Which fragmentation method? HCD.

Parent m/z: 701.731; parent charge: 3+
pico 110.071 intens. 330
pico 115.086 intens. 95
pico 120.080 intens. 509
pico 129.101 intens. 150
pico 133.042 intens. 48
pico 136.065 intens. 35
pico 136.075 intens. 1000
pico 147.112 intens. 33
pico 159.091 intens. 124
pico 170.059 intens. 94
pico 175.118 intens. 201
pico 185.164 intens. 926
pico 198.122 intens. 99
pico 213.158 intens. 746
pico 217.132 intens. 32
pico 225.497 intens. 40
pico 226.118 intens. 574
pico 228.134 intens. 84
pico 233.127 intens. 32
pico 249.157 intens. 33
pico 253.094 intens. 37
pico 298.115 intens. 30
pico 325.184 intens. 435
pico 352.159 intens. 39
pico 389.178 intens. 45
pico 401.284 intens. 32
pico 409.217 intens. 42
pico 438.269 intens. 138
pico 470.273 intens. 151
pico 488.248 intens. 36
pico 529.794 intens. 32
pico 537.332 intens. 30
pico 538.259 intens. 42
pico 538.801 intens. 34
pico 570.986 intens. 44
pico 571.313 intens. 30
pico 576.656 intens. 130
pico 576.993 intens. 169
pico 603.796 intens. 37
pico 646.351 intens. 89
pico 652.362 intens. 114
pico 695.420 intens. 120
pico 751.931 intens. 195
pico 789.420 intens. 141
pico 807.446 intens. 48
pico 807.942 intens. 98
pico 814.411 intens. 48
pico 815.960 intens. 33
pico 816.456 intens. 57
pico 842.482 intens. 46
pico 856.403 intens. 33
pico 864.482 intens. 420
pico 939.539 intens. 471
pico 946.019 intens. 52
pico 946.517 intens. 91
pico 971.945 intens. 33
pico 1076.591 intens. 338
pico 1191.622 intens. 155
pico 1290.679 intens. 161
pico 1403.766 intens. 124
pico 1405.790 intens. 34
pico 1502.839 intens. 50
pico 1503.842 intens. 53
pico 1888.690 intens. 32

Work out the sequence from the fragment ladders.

Taking the precursor at m/z 701.731 with its charge of 3+, we get a neutral mass of 2102.171 Da.

y ladder, starting at 19.018 for water plus a proton, read from the C-terminus:
y1 175.118: +156.100 = R
y3 401.284: +226.166 = tentatively L/I + L/I
y5 695.420: +294.136 = tentatively F + F
y6 842.482: +147.062 = F
y7 939.539: +97.057 = P
y8 1076.591: +137.052 = H
y9 1191.622: +115.031 = D
y10 1290.679: +99.057 = V
y11 1403.766: +113.087 = L/I
y12 1502.839: +99.073 = V
Last y ion to whole peptide (MH+): 600.34 = a gap, left open

That gives [gap 600.34]VLVDHPF[gap 294.136][gap 226.166]R; these steps do not settle the rest. Each L may be isoleucine.

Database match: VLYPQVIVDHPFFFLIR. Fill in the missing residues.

600.34 Da is VLYPQ, whose residues add up to 600.327.
294.136 Da is FF, whose residues add up to 294.137.
226.166 Da is LI, whose residues add up to 226.168.
Peptide mass: 2102.172 Da (calculated).

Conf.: confident
What each peak is: y1 (175.118), y3 (401.284), y5 (695.420), y6 (842.482), y7 (939.539), y7²⁺ (470.273), y8 (1076.591), y8²⁺ (538.801), y9 (1191.622), y10 (1290.679), y11 (1403.766), y12 (1502.839), y12²⁺ (751.931), y13²⁺ (815.960), y14²⁺ (864.482), y14³⁺ (576.656), y15²⁺ (946.019), b2 (213.158), y13-NH3²⁺ (807.446), a2 (185.164), int(PQ-CO) (198.122), int(PQ) (226.118), int(QV) (228.134), int(PQV) (325.184), int(VDH) (352.159), int(YPQ) (389.178), int(PQVI) (438.269), int(YPQV) (488.248), int(PQVIV) (537.332), int(PQVIVD) (652.362), H immonium (110.071), F immonium (120.080), Y immonium (136.075), y14³⁺ 13C (576.993), y13²⁺ 13C (816.456), y15²⁺ 13C (946.517), y12 13C (1503.842)